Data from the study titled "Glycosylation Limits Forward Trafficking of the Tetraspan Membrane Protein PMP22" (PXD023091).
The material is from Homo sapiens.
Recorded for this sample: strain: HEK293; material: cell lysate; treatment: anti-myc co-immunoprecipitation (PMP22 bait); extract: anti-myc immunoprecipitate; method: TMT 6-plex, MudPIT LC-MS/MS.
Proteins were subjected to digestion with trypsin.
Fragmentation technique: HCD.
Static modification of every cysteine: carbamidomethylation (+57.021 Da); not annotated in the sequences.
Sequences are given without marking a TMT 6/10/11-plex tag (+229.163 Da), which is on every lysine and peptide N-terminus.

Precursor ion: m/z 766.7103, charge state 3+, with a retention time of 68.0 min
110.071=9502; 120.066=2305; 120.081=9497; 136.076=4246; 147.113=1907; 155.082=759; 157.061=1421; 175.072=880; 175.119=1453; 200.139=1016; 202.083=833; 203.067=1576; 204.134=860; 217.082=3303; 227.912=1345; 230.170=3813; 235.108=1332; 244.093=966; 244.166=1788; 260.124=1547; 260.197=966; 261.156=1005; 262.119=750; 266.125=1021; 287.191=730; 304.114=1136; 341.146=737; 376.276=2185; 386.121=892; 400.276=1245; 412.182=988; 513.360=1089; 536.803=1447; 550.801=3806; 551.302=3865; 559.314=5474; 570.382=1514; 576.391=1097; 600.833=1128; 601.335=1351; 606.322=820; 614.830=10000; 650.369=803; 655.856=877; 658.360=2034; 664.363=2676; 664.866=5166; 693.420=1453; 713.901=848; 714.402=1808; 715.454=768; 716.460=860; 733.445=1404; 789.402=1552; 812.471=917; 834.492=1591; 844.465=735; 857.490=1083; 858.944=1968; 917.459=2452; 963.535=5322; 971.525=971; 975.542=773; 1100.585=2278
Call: GILGYTEHQVVSSDFNSDT (prob. 0.99)
Modifications: only the fixed ones | Chemical formula: C97[13C]4H153N24[15N]O36 | Precursor mass error: +3.3 ppm | Share of listed intensity explained: 59% | Backbone bonds with an ion: 12 of 18 | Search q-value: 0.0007 | Protein match: Glyceraldehyde-3-phosphate dehydrogenase (GAPDH, P04406) | Position in protein: 272-290 | Termini: one end was not made by the enzyme | Order taken from the database: S12-D18
Annotation:
110.071=9502 Imm-H; 120.066=2305 y1; 120.081=9497 Imm-F; 136.076=4246 Imm-Y; 147.113=1907 none; 155.082=759 none; 157.061=1421 internal-SS-H2O; 175.072=880 internal-SS; 175.119=1453 none; 200.139=1016 none; 202.083=833 internal-NS; 203.067=1576 internal-SD; 204.134=860 none; 217.082=3303 y2-H2O; 227.912=1345 none; 230.170=3813 cleaved tag; 235.108=1332 none; 244.093=966 none; 244.166=1788 none; 260.124=1547 none; 260.197=966 none; 261.156=1005 none; 262.119=750 internal-FN; 266.125=1021 internal-HQ; 287.191=730 b1; 304.114=1136 y3-H2O; 341.146=737 none; 376.276=2185 none; 386.121=892 none; 400.276=1245 b2; 412.182=988 none; 513.360=1089 b3; 536.803=1447 none; 550.801=3806 b8++; 551.302=3865 b8++ isotope; 559.314=5474 none; 570.382=1514 b4; 576.391=1097 none; 600.833=1128 none; 601.335=1351 none; 606.322=820 b9-NH3++; 614.830=10000 b9++; 650.369=803 none; 655.856=877 b10-NH3++; 658.360=2034 none; 664.363=2676 b10++; 664.866=5166 none; 693.420=1453 none; 713.901=848 b11++; 714.402=1808 none; 715.454=768 none; 716.460=860 none; 733.445=1404 b5; 789.402=1552 none; 812.471=917 none; 834.492=1591 b6; 844.465=735 none; 857.490=1083 none; 858.944=1968 none; 917.459=2452 none; 963.535=5322 b7; 971.525=971 none; 975.542=773 none; 1100.585=2278 b8